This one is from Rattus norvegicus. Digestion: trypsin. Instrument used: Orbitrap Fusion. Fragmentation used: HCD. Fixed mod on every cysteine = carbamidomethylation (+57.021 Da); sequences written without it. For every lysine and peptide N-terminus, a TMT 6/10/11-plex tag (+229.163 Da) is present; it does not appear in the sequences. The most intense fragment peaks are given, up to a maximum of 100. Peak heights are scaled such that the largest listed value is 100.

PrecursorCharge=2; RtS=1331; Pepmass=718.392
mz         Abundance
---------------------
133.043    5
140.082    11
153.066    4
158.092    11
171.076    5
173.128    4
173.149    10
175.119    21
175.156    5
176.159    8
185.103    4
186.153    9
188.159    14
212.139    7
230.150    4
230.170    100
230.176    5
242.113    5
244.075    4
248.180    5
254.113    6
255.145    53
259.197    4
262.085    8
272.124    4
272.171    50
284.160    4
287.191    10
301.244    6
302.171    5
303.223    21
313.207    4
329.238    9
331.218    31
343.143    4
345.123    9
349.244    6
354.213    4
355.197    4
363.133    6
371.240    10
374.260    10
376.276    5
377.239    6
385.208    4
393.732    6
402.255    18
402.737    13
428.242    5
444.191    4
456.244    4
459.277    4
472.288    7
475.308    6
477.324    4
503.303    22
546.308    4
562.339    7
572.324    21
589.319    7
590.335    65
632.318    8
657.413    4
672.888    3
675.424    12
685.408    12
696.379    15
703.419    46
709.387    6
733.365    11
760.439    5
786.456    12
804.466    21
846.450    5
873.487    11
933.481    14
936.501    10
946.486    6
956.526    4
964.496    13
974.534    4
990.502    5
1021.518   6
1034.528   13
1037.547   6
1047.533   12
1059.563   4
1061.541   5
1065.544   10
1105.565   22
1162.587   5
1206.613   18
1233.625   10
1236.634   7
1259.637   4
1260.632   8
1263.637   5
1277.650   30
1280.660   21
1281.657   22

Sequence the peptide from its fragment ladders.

Taking the precursor at m/z 718.392 with its charge of 2+, we get a neutral mass of 1434.769 Da.

y series, reading in from the C-terminus, initial value water plus a proton (19.018):
y1 175.119: +156.101 = R
y2 272.171: +97.052 = P
y3 371.240: +99.069 = V
y4 472.288: +101.048 = T
y5 632.318: +160.030 = C(+57.02)
y6 733.365: +101.047 = T
y7 846.450: +113.085 = L/I
y8 933.481: +87.031 = S
y9 1034.528: +101.047 = T
y10 1105.565: +71.037 = A
MH+ exceeds the last y ion by 330.21, corresponding to T with the terminal +229.16

Take a proton (1.007) as the start and read the b series from the N-terminus:
b1 331.218: +330.211 = T with the terminal +229.16
b2 402.255: +71.037 = A
b3 503.303: +101.048 = T
b4 590.335: +87.032 = S
b5 703.419: +113.084 = L/I
b6 804.466: +101.047 = T
b7 964.496: +160.030 = C(+57.02)
b8 1065.544: +101.048 = T
From the end of the b ladder to the whole peptide (MH+, less water): 352.22 = an open gap

This spectrum was matched to TATSITCTVPR, which has a computed mass of 1434.770 Da. Caveat: nothing in these steps tells L from I.

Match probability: 99%
Identified fragments:
| m/z | ion |
|---|---|
| 133.04 | C(cam) immonium |
| 158.09 | y(1)-17 |
| 175.12 | y(1) |
| 230.17 | cleaved tag |
| 244.08 | internal-TC-18 |
| 255.15 | y(2)-17 |
| 262.09 | internal-TC |
| 272.17 | y(2) |
| 284.16 | internal-TSI-18 |
| 302.17 | internal-TSI |
| 303.22 | a(1) |
| 331.22 | b(1) |
| 345.12 | internal-TCT-18 |
| 354.21 | y(3)-17 |
| 363.13 | internal-TCT |
| 371.24 | y(3) |
| 374.26 | a(2) |
| 402.26 | b(2) |
| 472.29 | y(4) |
| 475.31 | a(3) |
| 503.30 | b(3) |
| 562.34 | a(4) |
| 572.32 | b(4)-18 |
| 590.34 | b(4) |
| 632.32 | y(5) |
| 675.42 | a(5) |
| 685.41 | b(5)-18 |
| 703.42 | b(5) |
| 709.39 | precursor-18^2 |
| 733.37 | y(6) |
| 786.46 | b(6)-18 |
| 804.47 | b(6) |
| 846.45 | y(7) |
| 933.48 | y(8) |
| 936.50 | a(7) |
| 946.49 | b(7)-18 |
| 964.50 | b(7) |
| 1034.53 | y(9) |
| 1037.55 | a(8) |
| 1047.53 | b(8)-18 |
| 1065.54 | b(8) |
| 1105.57 | y(10) |